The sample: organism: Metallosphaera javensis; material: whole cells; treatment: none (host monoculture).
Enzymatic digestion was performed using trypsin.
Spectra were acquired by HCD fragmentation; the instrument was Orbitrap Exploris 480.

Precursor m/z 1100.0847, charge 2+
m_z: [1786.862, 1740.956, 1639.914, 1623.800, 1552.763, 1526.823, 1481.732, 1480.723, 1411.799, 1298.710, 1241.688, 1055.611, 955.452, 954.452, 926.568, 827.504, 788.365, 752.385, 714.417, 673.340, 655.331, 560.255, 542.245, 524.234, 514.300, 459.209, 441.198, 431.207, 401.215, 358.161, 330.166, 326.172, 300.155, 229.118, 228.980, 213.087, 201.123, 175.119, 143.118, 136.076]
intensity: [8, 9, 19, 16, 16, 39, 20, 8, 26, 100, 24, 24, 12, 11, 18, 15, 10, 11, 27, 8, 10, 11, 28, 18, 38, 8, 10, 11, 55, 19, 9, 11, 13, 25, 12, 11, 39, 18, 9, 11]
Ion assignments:
ion	m/z
y1 +R	175.119
y3 +PE	401.215
y4 +L	514.300
y6 +SI	714.417
y7 +L	827.504
y8 +V	926.568
y9 +E	1055.611
y10 +W	1241.688
y11 +G	1298.710
y12 +I	1411.799
y13 +D	1526.823
y14 +L	1639.914
y15 +T	1740.956
b2 +DI	229.118
b3 +E	358.161
b4 +T	459.209
b5 +T	560.255
b6 +L	673.340
b7 +D	788.365
b4-18	441.198
b5-18	542.245
b6-18	655.331
a2	201.123
a3	330.166
Peptide call: DIETTLDIGWEVLSILPER, near certain
Molecular formula: C99H159N23O33; Calculated mass: 2198.1471 Da; Explained intensity: 75%; Bonds covered: 15 of 18; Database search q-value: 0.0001; Observed mass: 2198.155 Da; Stretches of unproven order: D1-I2, S14-I15, P17-E18